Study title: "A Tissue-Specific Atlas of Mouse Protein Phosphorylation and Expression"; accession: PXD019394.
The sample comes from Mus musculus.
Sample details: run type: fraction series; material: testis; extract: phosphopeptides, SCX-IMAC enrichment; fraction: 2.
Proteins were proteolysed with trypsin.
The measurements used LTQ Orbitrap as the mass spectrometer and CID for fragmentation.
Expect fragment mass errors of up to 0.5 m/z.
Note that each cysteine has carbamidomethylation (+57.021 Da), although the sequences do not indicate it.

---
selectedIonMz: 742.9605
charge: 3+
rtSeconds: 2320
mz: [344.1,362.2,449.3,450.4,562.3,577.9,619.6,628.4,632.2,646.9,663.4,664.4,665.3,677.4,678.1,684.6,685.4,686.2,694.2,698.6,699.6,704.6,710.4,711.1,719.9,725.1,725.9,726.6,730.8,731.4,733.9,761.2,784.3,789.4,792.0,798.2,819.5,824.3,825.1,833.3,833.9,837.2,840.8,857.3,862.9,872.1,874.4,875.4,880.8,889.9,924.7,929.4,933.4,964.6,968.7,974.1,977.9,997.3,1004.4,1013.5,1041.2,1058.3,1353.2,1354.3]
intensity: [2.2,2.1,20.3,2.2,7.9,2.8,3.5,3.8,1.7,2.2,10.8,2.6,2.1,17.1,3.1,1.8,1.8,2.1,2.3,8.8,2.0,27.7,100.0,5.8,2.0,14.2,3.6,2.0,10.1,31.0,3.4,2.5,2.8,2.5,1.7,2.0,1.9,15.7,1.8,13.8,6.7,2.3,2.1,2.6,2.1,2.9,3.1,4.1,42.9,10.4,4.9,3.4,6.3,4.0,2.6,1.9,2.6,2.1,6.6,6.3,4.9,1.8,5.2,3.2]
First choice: NSADDEELT[+79.9663]NDS[+79.9663]LTLSQSK (confidence 0.80); NSADDEELT[+79.9663]NDSLT[+79.9663]LSQSK (confidence 0.10); NSADDEELTNDS[+79.9663]LT[+79.9663]LSQSK (confidence 0.05)
Protein: PHD finger protein 14 (Phf14, Q9D4H9)
Location: 272-290
Organism: Mus musculus
Assigned peaks, taking the likeliest candidate:
* 344.1 = y3-H2O
* 362.2 = y3
* 449.3 = y4
* 450.4 = y4 isotope
* 562.3 = y5
* 628.4 = y11-H3PO4++
* 632.2 = b6
* 663.4 = y6
* 664.4 = y6 isotope
* 677.4 = y11++ or b12-H3PO4++
* 710.4 = precursor-H3PO4+++
* 725.1 = y12-H2O++ or y12-NH3++
* 761.2 = b7
* 784.3 = b14-H3PO4++
* 824.3 = b14-H2O++
* 833.3 = b14++
* 840.8 = b15-H3PO4++
* 857.3 = b8-NH3
* 862.9 = y14++
* 874.4 = b8
* 880.8 = b15-H2O++
* 889.9 = b15++
* 933.4 = b16++
* 964.6 = y17-H3PO4++
* 977.9 = y16++
* 1013.5 = y17++